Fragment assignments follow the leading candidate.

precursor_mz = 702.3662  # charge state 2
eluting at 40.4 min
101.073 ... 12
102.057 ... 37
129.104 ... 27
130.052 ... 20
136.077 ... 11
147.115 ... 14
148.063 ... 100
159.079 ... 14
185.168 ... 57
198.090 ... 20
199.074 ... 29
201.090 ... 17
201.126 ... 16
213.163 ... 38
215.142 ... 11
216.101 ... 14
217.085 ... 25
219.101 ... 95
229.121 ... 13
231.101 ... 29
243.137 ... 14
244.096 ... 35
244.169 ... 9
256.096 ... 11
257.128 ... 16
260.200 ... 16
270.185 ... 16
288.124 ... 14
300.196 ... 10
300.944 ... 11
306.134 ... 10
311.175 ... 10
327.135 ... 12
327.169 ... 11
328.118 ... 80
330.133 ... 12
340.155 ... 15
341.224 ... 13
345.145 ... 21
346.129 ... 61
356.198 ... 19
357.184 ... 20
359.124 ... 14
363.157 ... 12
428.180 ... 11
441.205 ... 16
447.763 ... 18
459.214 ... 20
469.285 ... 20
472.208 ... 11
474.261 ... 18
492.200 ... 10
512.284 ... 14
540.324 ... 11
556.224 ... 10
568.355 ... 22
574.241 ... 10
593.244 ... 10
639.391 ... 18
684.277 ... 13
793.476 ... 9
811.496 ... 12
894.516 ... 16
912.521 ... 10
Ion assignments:
148.063 y1
219.101 y2
306.134 y3
363.157 y4
492.200 y5
593.244 y6
213.163 b2
270.185 b3
341.224 b4
469.285 b5
568.355 b6
639.391 b7
912.521 b10
130.052 y1-H2O
201.090 y2-H2O
288.124 y3-H2O
345.145 y4-H2O
793.476 b9-H2O
894.516 b10-H2O
185.168 a2
198.090 int. GSA-H2O
216.101 int. GSA
257.128 int. GAQ
356.198 int. VGAQ
101.073 Imm-Q
102.057 Imm-E
Sequence: LVGAQVATATEGSAE
Reliability: 99%
Modified residues: none; Formula: C58H98N16O24; Monoisotopic mass: 1402.6940 Da; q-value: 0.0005; Precursor neutral mass: 1402.718 Da; Order not fixed by the main ion series: L1-V2, T8-A9

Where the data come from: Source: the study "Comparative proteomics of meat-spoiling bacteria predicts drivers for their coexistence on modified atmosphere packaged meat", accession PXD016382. Protein cleavage by trypsin. Instrument: Q Exactive HF-X (fragmentation by HCD).